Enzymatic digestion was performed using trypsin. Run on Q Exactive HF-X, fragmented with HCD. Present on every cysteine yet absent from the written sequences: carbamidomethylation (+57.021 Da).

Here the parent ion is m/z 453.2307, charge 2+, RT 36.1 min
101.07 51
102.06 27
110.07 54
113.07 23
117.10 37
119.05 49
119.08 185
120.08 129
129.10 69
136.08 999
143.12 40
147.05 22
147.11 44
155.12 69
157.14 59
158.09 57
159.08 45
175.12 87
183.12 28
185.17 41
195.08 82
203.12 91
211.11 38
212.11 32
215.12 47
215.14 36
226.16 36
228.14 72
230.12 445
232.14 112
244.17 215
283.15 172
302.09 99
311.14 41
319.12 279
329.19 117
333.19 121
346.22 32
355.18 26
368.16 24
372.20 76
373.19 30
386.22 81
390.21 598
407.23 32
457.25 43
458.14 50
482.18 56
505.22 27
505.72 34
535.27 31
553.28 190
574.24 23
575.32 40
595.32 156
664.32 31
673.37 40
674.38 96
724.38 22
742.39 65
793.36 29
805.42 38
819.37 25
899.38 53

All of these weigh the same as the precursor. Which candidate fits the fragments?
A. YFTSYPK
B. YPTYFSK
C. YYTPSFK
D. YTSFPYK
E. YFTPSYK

A
Matching the b and y ions to the spectrum gives 6 for A, 2 for B, 2 for C, 3 for D and 4 for E.

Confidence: 98%
Fragment ions:
imm F: 120.08
y1-H2O: 129.10
imm Y: 136.08
y1: 147.11
y2-H2O: 226.16
y2: 244.17
a2: 283.15
b2: 311.14
y3: 407.23
y5: 595.32
y6-H2O: 724.38
y6: 742.39